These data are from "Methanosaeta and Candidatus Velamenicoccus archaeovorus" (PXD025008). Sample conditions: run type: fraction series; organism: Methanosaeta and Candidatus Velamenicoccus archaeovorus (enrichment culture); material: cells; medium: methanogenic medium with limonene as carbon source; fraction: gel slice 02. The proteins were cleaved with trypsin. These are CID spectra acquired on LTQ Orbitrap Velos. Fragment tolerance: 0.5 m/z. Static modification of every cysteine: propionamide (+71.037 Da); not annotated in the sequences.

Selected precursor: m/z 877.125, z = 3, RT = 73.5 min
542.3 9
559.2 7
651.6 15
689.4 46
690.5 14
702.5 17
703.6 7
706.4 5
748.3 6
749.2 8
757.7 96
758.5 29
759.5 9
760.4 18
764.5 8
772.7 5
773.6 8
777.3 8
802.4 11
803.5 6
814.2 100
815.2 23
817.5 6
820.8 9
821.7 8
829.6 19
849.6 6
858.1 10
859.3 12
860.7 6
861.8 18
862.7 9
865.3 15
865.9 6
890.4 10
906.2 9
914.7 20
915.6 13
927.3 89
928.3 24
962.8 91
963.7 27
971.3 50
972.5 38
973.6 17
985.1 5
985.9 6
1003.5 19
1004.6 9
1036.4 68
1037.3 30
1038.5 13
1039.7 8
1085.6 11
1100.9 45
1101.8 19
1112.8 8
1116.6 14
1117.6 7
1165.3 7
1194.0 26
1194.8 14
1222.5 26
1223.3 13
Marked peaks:
ion	m/z
y7	702.5
y8	817.5
y12^2	651.6
y14^2	757.7
y15^2	814.2
y17^2	927.3
y18^2	962.8
y19^2	1036.4
y20^2	1100.9
y21^2	1165.3
y22^2	1194.0
y23^2	1222.5
b5	559.2
b7	777.3
b8	890.4
b9	1003.5
b10	1116.6
y7+i	703.6
b9+i	1004.6
b10+i	1117.6
Interpretation: WGGEEFAIILPDTNRIDGLAVTNK (prob. 99%)
Modifications: none
Intensity explained: 51%
Bond coverage: 13 of 23
Observed mass: 2628.353 Da